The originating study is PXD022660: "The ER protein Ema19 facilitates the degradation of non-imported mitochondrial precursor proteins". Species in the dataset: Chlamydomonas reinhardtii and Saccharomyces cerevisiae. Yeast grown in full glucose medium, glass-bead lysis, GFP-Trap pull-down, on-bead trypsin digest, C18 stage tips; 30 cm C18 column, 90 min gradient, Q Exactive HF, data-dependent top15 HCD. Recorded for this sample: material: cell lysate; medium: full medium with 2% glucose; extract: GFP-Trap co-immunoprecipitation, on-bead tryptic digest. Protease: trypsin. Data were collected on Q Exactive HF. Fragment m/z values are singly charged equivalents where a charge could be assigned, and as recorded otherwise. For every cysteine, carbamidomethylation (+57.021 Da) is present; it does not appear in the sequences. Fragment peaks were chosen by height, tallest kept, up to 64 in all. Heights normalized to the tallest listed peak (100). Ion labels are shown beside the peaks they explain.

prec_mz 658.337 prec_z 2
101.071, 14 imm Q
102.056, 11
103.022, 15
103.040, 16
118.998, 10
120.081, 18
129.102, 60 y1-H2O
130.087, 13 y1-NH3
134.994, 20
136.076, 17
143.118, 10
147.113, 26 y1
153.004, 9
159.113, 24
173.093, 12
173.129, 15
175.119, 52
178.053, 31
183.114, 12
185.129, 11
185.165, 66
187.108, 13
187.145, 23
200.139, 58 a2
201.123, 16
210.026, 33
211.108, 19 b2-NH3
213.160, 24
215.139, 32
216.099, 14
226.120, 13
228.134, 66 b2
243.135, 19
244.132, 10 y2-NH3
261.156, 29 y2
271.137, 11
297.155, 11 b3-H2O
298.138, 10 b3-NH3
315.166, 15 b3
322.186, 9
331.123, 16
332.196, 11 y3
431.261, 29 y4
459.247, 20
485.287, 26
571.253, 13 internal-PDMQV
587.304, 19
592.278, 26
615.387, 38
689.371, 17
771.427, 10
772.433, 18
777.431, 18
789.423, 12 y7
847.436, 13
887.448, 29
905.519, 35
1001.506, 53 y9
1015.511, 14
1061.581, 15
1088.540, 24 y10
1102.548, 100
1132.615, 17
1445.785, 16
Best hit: NLSPDMQVVANK (firm, 99%)
Molecular formula: C55H94N16O19S
Matched intensity: 32%
Backbone bonds with an ion: 7 of 11
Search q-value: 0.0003
Protein match: Putative ATP-dependent RNA helicase ECM32 (ECM32, P32644)
Organism: Saccharomyces cerevisiae
Precursor neutral mass: 1314.659 Da
Stretches of unproven order: N1-L2, P4-D5, M6-V8